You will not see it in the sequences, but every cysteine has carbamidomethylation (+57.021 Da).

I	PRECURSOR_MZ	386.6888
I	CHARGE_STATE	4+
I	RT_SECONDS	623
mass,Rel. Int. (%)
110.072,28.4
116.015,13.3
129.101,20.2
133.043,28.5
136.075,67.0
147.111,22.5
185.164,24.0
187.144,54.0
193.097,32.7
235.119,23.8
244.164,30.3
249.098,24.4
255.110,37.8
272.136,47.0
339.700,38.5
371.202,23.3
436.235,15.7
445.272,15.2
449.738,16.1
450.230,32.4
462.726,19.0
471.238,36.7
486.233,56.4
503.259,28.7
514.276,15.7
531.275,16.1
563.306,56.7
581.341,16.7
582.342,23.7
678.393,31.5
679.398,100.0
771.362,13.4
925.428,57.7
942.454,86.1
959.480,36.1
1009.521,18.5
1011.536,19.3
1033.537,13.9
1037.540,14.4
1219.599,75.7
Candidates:
1. DRVDCGYPHVTPK (high, 99%)
PTMs: only the fixed ones; Molecular formula: C66H102N20O21S; Monoisotopic mass: 1542.7249 Da; Source protein: Trefoil factor 3 (TFF3, Q07654); Order not shown by the fragments: D1-R2, G6-Y7, H9-T11
Peak assignments: 110.072 (imm H) | 129.101 (y1-H2O) | 133.043 (imm C(cam)) | 136.075 (imm Y) | 147.111 (y1) | 244.164 (y2) | 255.110 (b2-NH3) | 272.136 (b2) | 339.700 (y6 2+) | 371.202 (b3) | 449.738 (y8 2+) | 486.233 (b4) | 581.341 (y5) | 678.393 (y6)

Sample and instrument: The study covers Homo sapiens and Trypanosoma cruzi cruzi. The study develops an affinity chromatography protocol to deplete glycoproteins, albumin and immunoglobulins from mucinous pseudomyxoma peritonei tumours so that their proteome can be measured. Soft and hard mucin samples from low- and high-grade tumours were compared with control appendix and normal colon tissue by SWATH label-free quantification. enzyme=trypsin. For these measurements the instrument was TripleTOF 6600.